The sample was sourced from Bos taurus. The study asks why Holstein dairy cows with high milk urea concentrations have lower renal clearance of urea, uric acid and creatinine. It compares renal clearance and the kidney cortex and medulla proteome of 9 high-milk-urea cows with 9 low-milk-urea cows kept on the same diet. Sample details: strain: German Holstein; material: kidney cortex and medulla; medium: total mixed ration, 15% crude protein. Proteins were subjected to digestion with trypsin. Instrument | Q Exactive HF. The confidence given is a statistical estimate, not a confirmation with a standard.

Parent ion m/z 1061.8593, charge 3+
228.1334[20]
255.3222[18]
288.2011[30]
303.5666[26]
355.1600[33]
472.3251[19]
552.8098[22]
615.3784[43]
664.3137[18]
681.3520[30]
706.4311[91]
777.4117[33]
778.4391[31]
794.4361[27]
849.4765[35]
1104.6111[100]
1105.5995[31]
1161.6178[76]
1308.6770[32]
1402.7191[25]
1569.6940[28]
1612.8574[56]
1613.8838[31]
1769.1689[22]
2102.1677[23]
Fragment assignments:
615.3784  y6
778.4391  y7 +Y
849.4765  y8 +A
1104.6111  y11 +PGT
552.8098  y11^2+
1161.6178  y12 +G
1308.6770  y13 +F
228.1334  b2 +IN
681.3520  b6
794.4361  b7 +L
777.4117  b7-NH3
Candidate: INNPELLGQYM(+15.99)IDAGTEFGPGTAYGNALIK 0.90
Formula: C142H219N35O46S
Theoretical neutral mass: 3182.5594 Da
Precursor error: -1.1 ppm
Intensity explained: 50%
Cleavages seen: 9 of 29
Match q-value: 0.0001
Species: Bos taurus
Measured neutral mass: 3182.556 Da